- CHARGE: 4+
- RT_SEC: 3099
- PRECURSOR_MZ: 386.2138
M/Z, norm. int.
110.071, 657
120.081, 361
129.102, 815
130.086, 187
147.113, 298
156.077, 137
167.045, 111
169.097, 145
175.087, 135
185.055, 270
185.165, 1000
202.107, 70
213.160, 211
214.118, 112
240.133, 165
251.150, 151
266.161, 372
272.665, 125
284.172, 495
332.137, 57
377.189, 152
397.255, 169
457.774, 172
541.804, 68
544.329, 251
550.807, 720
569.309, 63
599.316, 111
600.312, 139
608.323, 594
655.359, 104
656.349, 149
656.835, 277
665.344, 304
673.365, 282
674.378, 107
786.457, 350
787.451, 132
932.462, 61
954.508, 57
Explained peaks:
y1 +K	147.113
y2 +H	284.172
y3 +L	397.255
y4 +F	544.329
y4(2+)	272.665
y5 +E	673.365
y6 +L	786.457
y7(2+) +K	457.774
y9(2+) +GE	550.807
y10(2+) +N[+0.9840]	608.323
y11(2+) +N	665.344
b2 +LV	213.160
y1-H2O	129.102
y1-NH3	130.086
y2-H2O	266.161
y5-H2O	655.359
y9-H2O(2+)	541.804
y10-H2O(2+)	599.316
y11-NH3(2+)	656.835
a2	185.165
internal-VN	214.118
internal-LH	251.150
H immonium	110.071
F immonium	120.081
Assignment: LVNN[+0.9840]GEKLEFLHK, 98%
Modified residues: deamidation on N4; Calculated mass: 1540.8249 Da; Mass error: +0.7 ppm; Share of listed intensity explained: 81%; Backbone bonds with an ion: 10 of 12; Species: Homo sapiens; Measured neutral mass: 1540.826 Da; Order not fixed by the main ion series: L1-V2, G5-E6

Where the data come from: The sample comes from Homo sapiens. Sample details: method: label-free. Protease used: trypsin. Acquired with HCD fragmentation.